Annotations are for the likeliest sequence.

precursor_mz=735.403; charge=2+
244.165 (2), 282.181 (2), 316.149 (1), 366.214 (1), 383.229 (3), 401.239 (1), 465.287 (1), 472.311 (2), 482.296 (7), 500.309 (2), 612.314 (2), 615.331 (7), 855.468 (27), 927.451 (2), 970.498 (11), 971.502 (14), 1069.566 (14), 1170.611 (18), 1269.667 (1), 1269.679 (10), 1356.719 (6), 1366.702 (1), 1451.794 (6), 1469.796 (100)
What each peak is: [(244.165, "y2"), (282.181, "b3-H2O"), (316.149, "internal TVD"), (383.229, "b4-H2O"), (401.239, "b4"), (472.311, "a5"), (482.296, "b5-H2O"), (500.309, "b5"), (612.314, "internal PK[+86.0368]YH"), (615.331, "b6"), (855.468, "y6"), (970.498, "y7"), (1069.566, "y8"), (1170.611, "y9"), (1269.679, "y10"), (1356.719, "y11"), (1469.796, "precursor")]
Call: LSVTVDPK[+86.0368]YHPK (prob. 0.75)

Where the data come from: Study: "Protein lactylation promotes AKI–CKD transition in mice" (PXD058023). The sample was prepared from Mus musculus. Sample details: material: kidney. Proteins were digested with trypsin. Data acquired on timsTOF Pro. Multiply charged fragments may be listed at their singly charged m/z, since the data were charge-deconvoluted.